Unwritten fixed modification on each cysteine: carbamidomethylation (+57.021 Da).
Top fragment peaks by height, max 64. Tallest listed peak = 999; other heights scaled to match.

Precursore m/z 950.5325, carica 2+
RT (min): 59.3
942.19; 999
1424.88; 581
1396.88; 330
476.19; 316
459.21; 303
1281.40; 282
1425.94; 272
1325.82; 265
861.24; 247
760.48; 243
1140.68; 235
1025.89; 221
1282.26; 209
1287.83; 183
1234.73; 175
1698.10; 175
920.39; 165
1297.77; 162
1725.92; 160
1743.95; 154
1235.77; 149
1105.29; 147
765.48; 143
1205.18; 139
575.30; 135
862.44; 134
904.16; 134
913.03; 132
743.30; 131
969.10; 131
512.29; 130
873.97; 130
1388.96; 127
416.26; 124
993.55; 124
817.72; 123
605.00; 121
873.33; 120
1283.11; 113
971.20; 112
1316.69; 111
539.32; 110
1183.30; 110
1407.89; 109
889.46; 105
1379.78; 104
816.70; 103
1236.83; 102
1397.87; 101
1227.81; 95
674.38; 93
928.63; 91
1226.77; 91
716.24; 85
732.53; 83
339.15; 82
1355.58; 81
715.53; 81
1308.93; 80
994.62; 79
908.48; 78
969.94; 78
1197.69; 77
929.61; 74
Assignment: RGQAVTFPLQQVVPGFR [99%]
Monoisotopic mass: 1899.0479 Da | Precursor mass error: +1.3 ppm | Explained intensity: 40% | Cleavages seen: 8 of 16 | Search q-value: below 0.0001 | Taxon: Cutibacterium granulosum | Stretches of unproven order: G2-V5, P8-Q11, P14-F16
Ion assignments: 459.21 y4-17, 476.19 y4, 512.29 b5, 575.30 y5, 674.38 y6, 732.53 a7, 743.30 b7-17, 760.48 b7, 1140.68 y10, 1226.77 b11, 1287.83 y11, 1297.77 a12, 1308.93 b12-17, 1325.82 b12, 1388.96 y12, 1396.88 a13, 1407.89 b13-17, 1424.88 b13, 1425.94 b13+i, 1725.92 b16, 1743.95 y16

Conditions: Sample: Cutibacterium granulosum DSM 20700. The protease used was trypsin. Mass spectrometer: Orbitrap Fusion Lumos. Fragmentation method: CID. The fragment scans are low resolution (about ±0.5 m/z).